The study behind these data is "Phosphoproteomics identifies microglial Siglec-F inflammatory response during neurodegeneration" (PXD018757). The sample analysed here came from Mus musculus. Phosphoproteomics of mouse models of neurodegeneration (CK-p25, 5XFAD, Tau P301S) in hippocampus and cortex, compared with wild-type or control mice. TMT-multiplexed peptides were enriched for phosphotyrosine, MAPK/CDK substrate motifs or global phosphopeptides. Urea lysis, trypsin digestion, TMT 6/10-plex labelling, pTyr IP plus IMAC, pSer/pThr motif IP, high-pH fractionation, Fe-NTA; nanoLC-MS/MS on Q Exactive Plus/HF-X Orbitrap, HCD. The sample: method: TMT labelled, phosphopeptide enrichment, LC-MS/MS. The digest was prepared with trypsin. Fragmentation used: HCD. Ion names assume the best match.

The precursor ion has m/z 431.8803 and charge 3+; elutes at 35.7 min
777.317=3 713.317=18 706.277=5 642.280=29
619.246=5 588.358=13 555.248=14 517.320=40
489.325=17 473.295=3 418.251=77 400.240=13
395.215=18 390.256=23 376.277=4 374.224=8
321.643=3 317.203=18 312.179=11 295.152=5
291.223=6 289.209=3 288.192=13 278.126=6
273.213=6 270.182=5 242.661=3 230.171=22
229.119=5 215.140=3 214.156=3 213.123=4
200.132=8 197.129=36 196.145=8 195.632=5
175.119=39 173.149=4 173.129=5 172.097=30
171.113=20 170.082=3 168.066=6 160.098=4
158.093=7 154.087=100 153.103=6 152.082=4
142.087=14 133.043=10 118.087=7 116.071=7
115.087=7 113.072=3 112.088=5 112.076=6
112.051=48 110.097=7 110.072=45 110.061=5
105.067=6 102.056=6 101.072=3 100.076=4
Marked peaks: imm H at 110.07, imm R-NH3 at 112.09, imm C(cam) at 133.04, y1-NH3+ at 158.09, y1+ at 175.12, whole tag at 230.17, a1+ at 289.21, y2-NH3+ at 295.15, y2+ at 312.18, b1+ at 317.20, a2+ at 390.26, y3-CH4SO+ at 395.22, b2-H2O+ at 400.24, b2+ at 418.25, a3+ at 489.33, b3+ at 517.32, y4-CH4SO+ at 555.25, b4+ at 588.36, y4+ at 619.25, y5-CH4SO+ at 642.28, y5+ at 706.28, y6-CH4SO+ at 713.32, y6+ at 777.32
Match: (+229.16)-STVASC(+57.02)M(+15.99)HR (confidence 99%)
PTMs: a TMT 6/10/11-plex tag on the N-terminus, carbamidomethylation on C6 and oxidation on M7
Chemical formula: C48[13C]4H89N16[15N]O17S2
Theoretical neutral mass: 1292.6168 Da
Mass error: +1.7 ppm
Bond coverage: 7 of 8
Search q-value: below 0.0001
From protein: Calcium/calmodulin-dependent protein kinase type II subunit alpha (Camk2a, P11798)
Species: Mus musculus
Precursor neutral mass: 1292.619 Da
Order not shown by the fragments: C6-M7